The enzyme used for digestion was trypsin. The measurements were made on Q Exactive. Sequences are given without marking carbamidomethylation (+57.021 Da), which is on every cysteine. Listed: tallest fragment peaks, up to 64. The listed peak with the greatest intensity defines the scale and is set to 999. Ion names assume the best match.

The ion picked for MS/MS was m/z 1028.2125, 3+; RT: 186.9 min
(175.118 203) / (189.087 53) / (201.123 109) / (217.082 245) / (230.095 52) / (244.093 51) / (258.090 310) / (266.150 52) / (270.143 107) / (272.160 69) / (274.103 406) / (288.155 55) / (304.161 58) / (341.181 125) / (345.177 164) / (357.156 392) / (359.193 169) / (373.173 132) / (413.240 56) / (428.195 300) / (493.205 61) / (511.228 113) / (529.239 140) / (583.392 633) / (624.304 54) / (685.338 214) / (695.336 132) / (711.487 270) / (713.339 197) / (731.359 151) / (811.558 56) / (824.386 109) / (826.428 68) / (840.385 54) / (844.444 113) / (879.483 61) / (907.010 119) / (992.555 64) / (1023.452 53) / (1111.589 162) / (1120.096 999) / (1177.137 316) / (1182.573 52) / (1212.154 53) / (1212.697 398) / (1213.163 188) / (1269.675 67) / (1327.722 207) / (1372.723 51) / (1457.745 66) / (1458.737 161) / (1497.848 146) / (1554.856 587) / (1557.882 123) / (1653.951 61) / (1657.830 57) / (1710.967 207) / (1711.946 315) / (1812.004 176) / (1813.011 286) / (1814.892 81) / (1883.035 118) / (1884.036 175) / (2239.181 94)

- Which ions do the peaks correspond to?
  * 175.118 = y1
* 583.392 = y5
* 711.487 = y6
* 1212.697 = y10
* 1327.722 = y11
* 1497.848 = y13
* 1554.856 = y14
* 1653.951 = y15
* 1710.967 = y16
* 1812.004 = y17
* 1883.035 = y18
* 2239.181 = y21
* 1120.096 = y21++
* 1212.154 = y23++
* 217.082 = b2
* 274.103 = b3
* 373.173 = b4
* 731.359 = b8
* 844.444 = b9
* 1111.589 = y21-NH3++
* 713.339 = b8-H2O
* 826.428 = b9-H2O
* 1182.573 = b12-H2O
* 189.087 = a2
* 345.177 = a4
* 201.123 = SL internal
* 230.095 = PC-CO internal
* 258.090 = PC internal
* 270.143 = SSL-H2O internal
* 272.160 = SLA internal
* 288.155 = SSL internal
* 357.156 = PCV internal
* 359.193 = SSLA internal
* 428.195 = PCVA internal
* 1813.011 = y17 isotope
* 1884.036 = y18 isotope

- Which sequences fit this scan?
  SEGVSSLALPCVATGVGGLDWSEVKPLVVR - confident, 99%

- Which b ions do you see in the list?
  b2, b3, b4, b8 and b9.

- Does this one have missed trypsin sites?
  None.